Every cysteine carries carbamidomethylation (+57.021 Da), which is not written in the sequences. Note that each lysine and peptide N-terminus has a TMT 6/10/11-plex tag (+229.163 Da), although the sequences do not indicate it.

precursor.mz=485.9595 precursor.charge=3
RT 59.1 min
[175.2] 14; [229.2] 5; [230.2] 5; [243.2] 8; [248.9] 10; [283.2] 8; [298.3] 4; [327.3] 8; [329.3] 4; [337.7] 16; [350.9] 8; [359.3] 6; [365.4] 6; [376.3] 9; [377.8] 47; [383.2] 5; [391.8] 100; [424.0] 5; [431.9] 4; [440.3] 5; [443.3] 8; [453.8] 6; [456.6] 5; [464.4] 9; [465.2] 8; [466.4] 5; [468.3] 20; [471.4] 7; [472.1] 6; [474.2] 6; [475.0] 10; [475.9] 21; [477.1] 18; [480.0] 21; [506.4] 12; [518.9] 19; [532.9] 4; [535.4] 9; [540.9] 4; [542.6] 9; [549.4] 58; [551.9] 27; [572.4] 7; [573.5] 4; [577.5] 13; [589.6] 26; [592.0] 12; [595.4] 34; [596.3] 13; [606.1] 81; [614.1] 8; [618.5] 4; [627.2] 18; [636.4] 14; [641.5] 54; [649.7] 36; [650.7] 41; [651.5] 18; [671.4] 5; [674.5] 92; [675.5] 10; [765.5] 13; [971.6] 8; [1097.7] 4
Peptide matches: {"VRPAEPAFLAR": "very high"}
Modified residues: only the fixed ones; Elemental formula: C64[13C]4H111N18[15N]O16; Theoretical neutral mass: 1454.8561 Da; Error: +0.4 ppm; Matched intensity: 51%; Protein: Uncharacterized protein KIAA1143 (KIAA1143, Q96AT1); Species: Homo sapiens; Neutral mass: 1454.857 Da; Specificity: one end was not made by the enzyme; Order not shown by the fragments: P3-A4
Assigned peaks:
175.2  y1
229.2  y2-NH3
243.2  b2^2
327.3  b4^2
329.3  b1
337.7  y6^2
359.3  y3
391.8  b5^2
440.3  b6^2
475.9  b7^2
480.0  parent-H2O^3
506.4  y4
549.4  b8^2
577.5  y5
606.1  b9^2
636.4  b4-NH3
641.5  b10^2
674.5  y6
675.5  y6 13C
971.6  y9
1097.7  b8

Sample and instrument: The material is from Homo sapiens. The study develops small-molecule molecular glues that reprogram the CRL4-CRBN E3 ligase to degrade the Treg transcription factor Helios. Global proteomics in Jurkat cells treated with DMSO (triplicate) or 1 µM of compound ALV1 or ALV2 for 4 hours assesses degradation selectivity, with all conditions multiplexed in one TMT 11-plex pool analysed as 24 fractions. Sample details: run type: fraction series; strain: Jurkat; material: cells; health: T-cell acute lymphoblastic leukemia cell line; time: 4 hours; tmt channels: vehicle (DMSO) x3, ALV1 1 µM, ALV2 1 µM; fraction: 16. The protease here was trypsin. Acquisition details: instrument Orbitrap Fusion Lumos, fragmentation CID. The fragment scans are low resolution (about ±0.5 m/z).